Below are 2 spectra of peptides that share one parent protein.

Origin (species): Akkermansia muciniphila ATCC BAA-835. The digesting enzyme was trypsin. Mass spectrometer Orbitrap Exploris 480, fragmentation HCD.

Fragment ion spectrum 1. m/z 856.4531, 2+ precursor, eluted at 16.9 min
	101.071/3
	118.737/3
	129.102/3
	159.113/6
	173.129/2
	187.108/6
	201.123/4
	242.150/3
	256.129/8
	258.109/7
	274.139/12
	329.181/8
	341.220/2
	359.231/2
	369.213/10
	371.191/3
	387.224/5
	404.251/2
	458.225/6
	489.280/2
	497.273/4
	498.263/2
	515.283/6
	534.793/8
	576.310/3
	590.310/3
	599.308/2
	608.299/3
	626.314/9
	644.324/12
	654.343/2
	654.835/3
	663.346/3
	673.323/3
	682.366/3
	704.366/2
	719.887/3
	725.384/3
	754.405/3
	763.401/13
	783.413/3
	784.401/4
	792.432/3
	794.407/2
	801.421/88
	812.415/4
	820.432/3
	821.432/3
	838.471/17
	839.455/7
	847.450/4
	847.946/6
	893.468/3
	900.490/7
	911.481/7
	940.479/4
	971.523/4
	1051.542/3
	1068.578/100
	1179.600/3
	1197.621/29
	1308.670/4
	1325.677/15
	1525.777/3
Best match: SVSLQEPAVPQSGREK - confident, 99%
Explained peaks:
	101.071/3 [imm(Q)]
	118.737/3 [?]
	129.102/3 [y1-H2O]
	159.113/6 [a2]
	173.129/2 [int SL-CO]
	187.108/6 [b2]
	201.123/4 [int SL]
	242.150/3 [int LQ]
	256.129/8 [b3-H2O]
	258.109/7 [int QE]
	274.139/12 [b3]
	329.181/8 [int SLQ]
	341.220/2 [?]
	359.231/2 [a4]
	369.213/10 [b4-H2O]
	371.191/3 [int LQE]
	387.224/5 [b4]
	404.251/2 [?]
	458.225/6 [int SLQE]
	489.280/2 [y4]
	497.273/4 [b5-H2O]
	498.263/2 [?]
	515.283/6 [b5]
	534.793/8 [y10^2+]
	576.310/3 [y5]
	590.310/3 [y11-H2O^2+]
	599.308/2 [y11^2+]
	608.299/3 [?]
	626.314/9 [b6-H2O]
	644.324/12 [b6]
	654.343/2 [y12-H2O^2+]
	654.835/3 [y12-NH3^2+]
	663.346/3 [y12^2+]
	673.323/3 [?]
	682.366/3 [?]
	704.366/2 [y6]
	719.887/3 [y13^2+]
	725.384/3 [?]
	754.405/3 [?]
	763.401/13 [y14^2+]
	783.413/3 [?]
	784.401/4 [y7-NH3]
	792.432/3 [?]
	794.407/2 [b8-H2O]
	801.421/88 [y7]
	812.415/4 [b8]
	820.432/3 [?]
	821.432/3 [?]
	838.471/17 [?]
	839.455/7 [?]
	847.450/4 [p-H2O^2+]
	847.946/6 [p-NH3^2+]
	893.468/3 [b9-H2O]
	900.490/7 [y8]
	911.481/7 [b9]
	940.479/4 [?]
	971.523/4 [y9]
	1051.542/3 [?]
	1068.578/100 [y10]
	1179.600/3 [y11-H2O]
	1197.621/29 [y11]
	1308.670/4 [?]
	1325.677/15 [y12]
	1525.777/3 [?]

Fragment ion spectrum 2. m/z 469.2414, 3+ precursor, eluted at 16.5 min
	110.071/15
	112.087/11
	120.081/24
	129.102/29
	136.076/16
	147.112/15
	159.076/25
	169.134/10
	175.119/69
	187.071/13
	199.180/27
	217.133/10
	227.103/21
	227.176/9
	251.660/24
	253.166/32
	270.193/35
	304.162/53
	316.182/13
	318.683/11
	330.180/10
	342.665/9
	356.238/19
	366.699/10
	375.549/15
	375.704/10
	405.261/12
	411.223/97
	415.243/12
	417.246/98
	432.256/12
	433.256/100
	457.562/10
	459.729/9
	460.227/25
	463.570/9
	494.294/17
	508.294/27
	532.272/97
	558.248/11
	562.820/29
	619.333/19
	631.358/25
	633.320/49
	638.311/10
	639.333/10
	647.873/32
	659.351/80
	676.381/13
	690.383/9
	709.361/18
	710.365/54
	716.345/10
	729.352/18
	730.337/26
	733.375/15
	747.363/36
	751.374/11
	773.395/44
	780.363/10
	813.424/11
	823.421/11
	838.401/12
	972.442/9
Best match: LRYPENTDIER - confident, 99%
Explained peaks:
	110.071/15 [?]
	112.087/11 [imm(R-NH3)]
	120.081/24 [?]
	129.102/29 [?]
	136.076/16 [imm(Y)]
	147.112/15 [?]
	159.076/25 [?]
	169.134/10 [?]
	175.119/69 [y1]
	187.071/13 [?]
	199.180/27 [?]
	217.133/10 [b3^2+]
	227.103/21 [int PE]
	227.176/9 [?]
	251.660/24 [?]
	253.166/32 [b2-NH3]
	270.193/35 [b2]
	304.162/53 [y2]
	316.182/13 [?]
	318.683/11 [?]
	330.180/10 [b5^2+]
	342.665/9 [?]
	356.238/19 [?]
	366.699/10 [?]
	375.549/15 [?]
	375.704/10 [?]
	405.261/12 [a3]
	411.223/97 [?]
	415.243/12 [b3-H2O]
	417.246/98 [y3]
	432.256/12 [?]
	433.256/100 [b3]
	457.562/10 [?]
	459.729/9 [?]
	460.227/25 [?]
	463.570/9 [p-NH3^3+]
	494.294/17 [?]
	508.294/27 [?]
	532.272/97 [y4]
	558.248/11 [?]
	562.820/29 [?]
	619.333/19 [?]
	631.358/25 [a5]
	633.320/49 [y5]
	638.311/10 [?]
	639.333/10 [?]
	647.873/32 [?]
	659.351/80 [b5]
	676.381/13 [?]
	690.383/9 [?]
	709.361/18 [?]
	710.365/54 [?]
	716.345/10 [?]
	729.352/18 [y6-H2O]
	730.337/26 [y6-NH3]
	733.375/15 [?]
	747.363/36 [y6]
	751.374/11 [?]
	773.395/44 [b6]
	780.363/10 [?]
	813.424/11 [?]
	823.421/11 [?]
	838.401/12 [?]
	972.442/9 [b8-NH3]

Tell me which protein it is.
PDZ domain-containing protein (Amuc_2107, B2UPN8).

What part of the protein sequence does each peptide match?
LRYPENTDIER (61-71), SVSLQEPAVPQSGREK (184-199).

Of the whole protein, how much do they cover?
In residues: 27 of 1458, or 2%.